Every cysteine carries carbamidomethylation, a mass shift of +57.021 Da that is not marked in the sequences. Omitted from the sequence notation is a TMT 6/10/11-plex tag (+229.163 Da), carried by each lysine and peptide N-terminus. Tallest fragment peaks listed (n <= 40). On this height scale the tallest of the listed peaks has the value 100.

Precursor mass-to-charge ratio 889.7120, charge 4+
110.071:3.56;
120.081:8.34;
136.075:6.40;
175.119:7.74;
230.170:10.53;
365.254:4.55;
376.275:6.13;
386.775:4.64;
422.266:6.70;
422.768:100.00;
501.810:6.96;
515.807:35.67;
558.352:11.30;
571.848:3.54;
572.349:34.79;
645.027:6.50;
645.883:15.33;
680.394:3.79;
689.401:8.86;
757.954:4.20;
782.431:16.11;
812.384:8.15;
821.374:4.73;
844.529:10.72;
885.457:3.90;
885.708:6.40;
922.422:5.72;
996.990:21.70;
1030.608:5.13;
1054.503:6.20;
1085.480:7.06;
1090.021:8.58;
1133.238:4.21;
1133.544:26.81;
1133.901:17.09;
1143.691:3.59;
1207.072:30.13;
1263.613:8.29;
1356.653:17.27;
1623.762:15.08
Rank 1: KAADWLFSADVNRPPGSTVYTCMLNQR (99%)
PTMs: only the fixed ones; Molecular formula: C151[13C]8H249N41[15N]2O45S2; Precursor mass error: +0.6 ppm; Share of listed intensity explained: 87%; Cleavages seen: 13 of 26; From protein: Sarcosine dehydrogenase, mitochondrial (Sardh, Q99LB7); Residues: 589-615
Fragment matches:
120.081: immonium F
136.075: immonium Y
175.119: y1
230.170: tag ion
365.254: b3^2+
422.768: b4^2+
515.807: b5^2+
572.349: b6^2+
645.027: b13^3+
645.883: b7^2+
680.394: b8-H2O^2+
689.401: b8^2+
782.431: b10^2+
812.384: y14^2+
821.374: y6
844.529: b4
885.457: precursor-NH3^4+
885.708: precursor-NH3^4+ 13C
922.422: y7
996.990: y17^2+
1030.608: b5
1054.503: y18^2+
1085.480: y8
1090.021: y19^2+
1133.544: y20^2+
1143.691: b6
1207.072: y21^2+
1263.613: y22^2+
1356.653: y23^2+
1623.762: y14

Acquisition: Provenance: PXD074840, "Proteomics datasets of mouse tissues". Species: Mus musculus. Sample conditions: strain: C57BL/6N; sex: male and female mixed in TMT set. The protease here was trypsin. Acquired on Orbitrap Exploris 240 with HCD.